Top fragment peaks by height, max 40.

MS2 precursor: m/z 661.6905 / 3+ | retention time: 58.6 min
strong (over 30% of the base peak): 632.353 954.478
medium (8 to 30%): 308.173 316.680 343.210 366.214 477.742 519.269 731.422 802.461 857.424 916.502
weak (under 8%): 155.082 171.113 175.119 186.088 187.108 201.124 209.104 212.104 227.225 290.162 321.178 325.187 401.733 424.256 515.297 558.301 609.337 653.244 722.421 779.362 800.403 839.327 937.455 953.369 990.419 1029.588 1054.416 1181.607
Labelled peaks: y1 +R 175.119; y3 +PA 343.210; y5 +SQ 558.301; y8 +GGQ 800.403; y9 +G 857.424; y10 +P 954.478; y10²⁺ 477.742; y12 +NL 1181.607; b2 +HA 209.104; b3 +V 308.173; b5 +PN 519.269; b6 +L 632.353; b6²⁺ 316.680; b7 +V 731.422; b7²⁺ 366.214; b8 +A 802.461; b8²⁺ 401.733; b9 +N 916.502; b10 +L 1029.588; b10²⁺ 515.297; y10-NH3 937.455; b3-H2O 290.162; PG internal 155.082; AV internal 171.113; AN internal 186.088; PN internal 212.104; PNL internal 325.187; VPNL internal 424.256; PNLVAN internal 609.337
Interpretation: HAVPNLVANLPGGGQSQPAR - 0.99
Elemental formula: C85H139N29O26
Explained intensity: 88%
Cleavages seen: 13 of 19
Observed mass: 1982.050 Da
Stretches of unproven order: H1-A2, P4-N5, G13-Q15, S16-Q17, P18-A19

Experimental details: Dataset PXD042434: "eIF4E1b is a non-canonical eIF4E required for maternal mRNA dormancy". Sample organism: Danio rerio. Peptides were generated by digestion with trypsin. Frag. method: HCD.